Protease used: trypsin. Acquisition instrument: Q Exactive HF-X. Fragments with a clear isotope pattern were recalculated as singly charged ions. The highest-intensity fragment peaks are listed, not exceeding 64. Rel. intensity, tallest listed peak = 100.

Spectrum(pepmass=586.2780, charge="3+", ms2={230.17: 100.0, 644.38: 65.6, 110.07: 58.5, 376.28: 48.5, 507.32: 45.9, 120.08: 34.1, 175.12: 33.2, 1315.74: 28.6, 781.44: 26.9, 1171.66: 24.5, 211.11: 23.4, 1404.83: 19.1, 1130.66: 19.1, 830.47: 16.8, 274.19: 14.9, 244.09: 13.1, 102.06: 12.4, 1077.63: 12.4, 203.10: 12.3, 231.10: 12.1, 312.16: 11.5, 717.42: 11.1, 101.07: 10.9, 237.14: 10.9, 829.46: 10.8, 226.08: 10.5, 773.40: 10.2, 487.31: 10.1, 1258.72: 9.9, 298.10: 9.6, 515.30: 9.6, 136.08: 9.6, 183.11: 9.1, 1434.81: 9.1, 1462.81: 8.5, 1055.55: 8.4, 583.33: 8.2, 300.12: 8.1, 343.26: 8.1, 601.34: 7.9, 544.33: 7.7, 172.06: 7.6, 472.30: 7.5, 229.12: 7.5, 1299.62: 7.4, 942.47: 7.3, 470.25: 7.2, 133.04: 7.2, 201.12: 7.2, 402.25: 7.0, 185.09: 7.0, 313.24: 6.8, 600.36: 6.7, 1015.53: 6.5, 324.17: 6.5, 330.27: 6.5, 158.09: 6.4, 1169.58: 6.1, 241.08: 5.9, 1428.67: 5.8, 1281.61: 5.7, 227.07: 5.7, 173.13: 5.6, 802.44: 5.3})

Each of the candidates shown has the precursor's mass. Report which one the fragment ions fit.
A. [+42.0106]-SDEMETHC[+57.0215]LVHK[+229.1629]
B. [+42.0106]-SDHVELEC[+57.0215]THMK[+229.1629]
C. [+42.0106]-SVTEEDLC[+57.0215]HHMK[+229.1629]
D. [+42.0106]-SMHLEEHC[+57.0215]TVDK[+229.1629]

C - [+42.0106]-SVTEEDLC[+57.0215]HHMK[+229.1629]. b and y ions matched to peaks: 1 for A, 3 for B, 6 for C and 1 for D.

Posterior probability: 99%
Fragment annotation: 102.06 -> a(1), 110.07 -> imm H, 133.04 -> imm C(cam), 201.12 -> a(2), 211.11 -> b(2)-H2O, 229.12 -> b(2), 230.17 -> intact tag, 312.16 -> b(3)-H2O, 376.28 -> y(1), 507.32 -> y(2), 644.38 -> y(3), 781.44 -> y(4), 1169.58 -> y(7)